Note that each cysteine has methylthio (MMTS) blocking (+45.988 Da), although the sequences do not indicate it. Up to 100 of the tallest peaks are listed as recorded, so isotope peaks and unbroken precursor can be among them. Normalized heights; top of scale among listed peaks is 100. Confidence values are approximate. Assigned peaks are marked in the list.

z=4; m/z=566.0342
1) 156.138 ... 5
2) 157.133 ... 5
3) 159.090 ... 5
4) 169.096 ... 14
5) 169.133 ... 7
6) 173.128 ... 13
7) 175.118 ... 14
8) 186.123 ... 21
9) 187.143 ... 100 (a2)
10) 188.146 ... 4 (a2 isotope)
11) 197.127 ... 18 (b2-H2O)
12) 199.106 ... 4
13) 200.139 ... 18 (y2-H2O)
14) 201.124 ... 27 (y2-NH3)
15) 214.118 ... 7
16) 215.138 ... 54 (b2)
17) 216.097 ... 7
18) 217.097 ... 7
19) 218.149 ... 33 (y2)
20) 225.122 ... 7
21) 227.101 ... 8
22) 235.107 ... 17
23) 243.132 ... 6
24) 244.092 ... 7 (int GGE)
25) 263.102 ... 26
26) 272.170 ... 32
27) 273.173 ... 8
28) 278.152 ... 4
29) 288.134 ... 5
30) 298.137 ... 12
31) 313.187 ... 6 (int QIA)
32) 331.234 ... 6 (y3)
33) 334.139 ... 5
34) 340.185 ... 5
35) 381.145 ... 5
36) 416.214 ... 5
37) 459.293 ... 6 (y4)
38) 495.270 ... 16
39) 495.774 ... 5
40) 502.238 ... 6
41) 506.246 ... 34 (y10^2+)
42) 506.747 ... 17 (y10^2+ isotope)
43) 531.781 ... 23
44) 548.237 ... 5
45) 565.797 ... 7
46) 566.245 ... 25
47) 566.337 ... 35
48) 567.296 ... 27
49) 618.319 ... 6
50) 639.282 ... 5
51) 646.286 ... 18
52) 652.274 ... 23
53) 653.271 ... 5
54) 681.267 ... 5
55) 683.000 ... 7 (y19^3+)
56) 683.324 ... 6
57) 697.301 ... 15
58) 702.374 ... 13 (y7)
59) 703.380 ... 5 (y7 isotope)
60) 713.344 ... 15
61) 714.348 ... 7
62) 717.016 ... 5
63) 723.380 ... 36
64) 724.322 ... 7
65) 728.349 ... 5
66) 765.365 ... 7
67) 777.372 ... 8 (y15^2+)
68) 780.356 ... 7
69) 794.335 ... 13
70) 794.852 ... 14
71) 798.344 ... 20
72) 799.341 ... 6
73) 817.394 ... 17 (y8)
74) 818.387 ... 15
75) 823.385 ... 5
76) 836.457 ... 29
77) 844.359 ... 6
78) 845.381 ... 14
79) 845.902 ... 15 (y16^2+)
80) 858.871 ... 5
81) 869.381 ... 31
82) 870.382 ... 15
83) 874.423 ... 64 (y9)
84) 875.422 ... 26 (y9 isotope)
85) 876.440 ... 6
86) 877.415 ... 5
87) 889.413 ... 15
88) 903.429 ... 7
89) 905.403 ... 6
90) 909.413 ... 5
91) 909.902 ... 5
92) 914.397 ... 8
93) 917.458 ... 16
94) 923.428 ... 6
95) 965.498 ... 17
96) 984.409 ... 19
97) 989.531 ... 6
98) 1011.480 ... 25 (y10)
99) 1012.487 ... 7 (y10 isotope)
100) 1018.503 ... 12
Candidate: LTIENHEVNSLHGDGGEQIAK
Certainty: 99%
Formula: C95H153N29O35
Calculated mass: 2260.1084 Da
Precursor mass error: -0.3 ppm
Intensity explained: 37%
Bonds covered: 10 of 20
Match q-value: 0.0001
Protein match: ERAD-associated E3 ubiquitin-protein ligase HRD1 (HRD1, Q08109)
Organism: Saccharomyces cerevisiae
Precursor neutral mass: 2260.108 Da
Residues the ladder does not order: L1-T2, I3-N5, E7-L11, G15-E17, A20-K21

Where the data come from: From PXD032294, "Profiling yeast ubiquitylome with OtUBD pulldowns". The sample is from Saccharomyces cerevisiae. The sample: material: whole cell lysate, affinity pulldown eluate; medium: YPD; time: mid-exponential phase. For digestion, trypsin was used. Instrument for these spectra: Q Exactive.